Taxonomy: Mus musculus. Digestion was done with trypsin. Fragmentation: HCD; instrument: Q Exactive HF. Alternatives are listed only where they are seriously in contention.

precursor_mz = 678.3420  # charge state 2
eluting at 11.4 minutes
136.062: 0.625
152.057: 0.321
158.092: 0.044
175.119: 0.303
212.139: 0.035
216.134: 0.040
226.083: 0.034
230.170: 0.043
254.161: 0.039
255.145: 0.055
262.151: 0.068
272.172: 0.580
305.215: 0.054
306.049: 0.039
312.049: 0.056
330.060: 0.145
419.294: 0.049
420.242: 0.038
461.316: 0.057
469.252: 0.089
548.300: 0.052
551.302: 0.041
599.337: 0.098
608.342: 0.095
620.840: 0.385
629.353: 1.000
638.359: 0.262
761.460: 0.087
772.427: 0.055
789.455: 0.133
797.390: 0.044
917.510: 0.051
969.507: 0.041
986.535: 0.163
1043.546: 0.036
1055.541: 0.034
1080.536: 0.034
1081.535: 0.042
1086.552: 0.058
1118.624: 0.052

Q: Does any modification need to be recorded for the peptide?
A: Yes (a TMTpro tag on the N-terminus and phosphorylation on S6).

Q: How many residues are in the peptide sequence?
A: Number of residues: 8.

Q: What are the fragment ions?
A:
y1 175.119
y2 272.172
b1 461.316
b4 789.455
b5 917.510
y1-17 158.092
y2-18 254.161
y2-17 255.145
y4-98 469.252
y7-98 797.390
b4-17 772.427
b6-98 986.535
a4 761.460
precursor-98^2+ 629.353
intact tag 305.215

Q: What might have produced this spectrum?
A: (tmtpro)-RAQEQS(ph)PR (99%)